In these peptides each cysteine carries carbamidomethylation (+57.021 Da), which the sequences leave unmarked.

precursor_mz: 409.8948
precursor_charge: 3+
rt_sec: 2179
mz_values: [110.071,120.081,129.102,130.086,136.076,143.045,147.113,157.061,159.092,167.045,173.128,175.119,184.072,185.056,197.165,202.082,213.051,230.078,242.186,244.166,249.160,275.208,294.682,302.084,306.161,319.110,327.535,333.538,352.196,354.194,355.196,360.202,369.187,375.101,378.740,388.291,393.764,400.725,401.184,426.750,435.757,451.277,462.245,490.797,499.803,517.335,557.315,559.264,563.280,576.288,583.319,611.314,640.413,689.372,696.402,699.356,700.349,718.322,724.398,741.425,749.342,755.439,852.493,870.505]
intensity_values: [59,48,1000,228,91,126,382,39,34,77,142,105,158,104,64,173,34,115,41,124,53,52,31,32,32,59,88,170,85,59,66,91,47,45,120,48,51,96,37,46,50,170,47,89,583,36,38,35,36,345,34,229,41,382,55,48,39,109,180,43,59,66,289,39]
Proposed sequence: NDPDRIEIKK (very high)
Chemical formula: C52H90N16O18 | Error: +0.5 ppm | Bond coverage: 8 of 9 | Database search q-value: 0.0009 | Source protein: Large ribosomal subunit protein bL33 (rpmG, A0A857DGG4) | Species: Dehalobacter restrictus | Measured neutral mass: 1226.663 Da | Order not fixed by the main ion series: R5-I6
Ion assignments:
129.102: y1-H2O
130.086: y1-NH3
147.113: y1
202.082: a2
213.051: b2-NH3
230.078: b2
275.208: y2
333.538: y8+++
369.187: internal-PDR
388.291: y3
393.764: y6++
451.277: y7++
490.797: y8-H2O++
499.803: y8++
517.335: y4
557.315: y9++
611.314: internal-PDRIE
724.398: internal-PDRIEI

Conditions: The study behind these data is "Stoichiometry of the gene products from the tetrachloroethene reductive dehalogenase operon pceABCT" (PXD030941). The sample analysed here came from Dehalobacter restrictus. Digestion enzyme: trypsin. The spectra come from Orbitrap Exploris 480, and fragmentation was by HCD.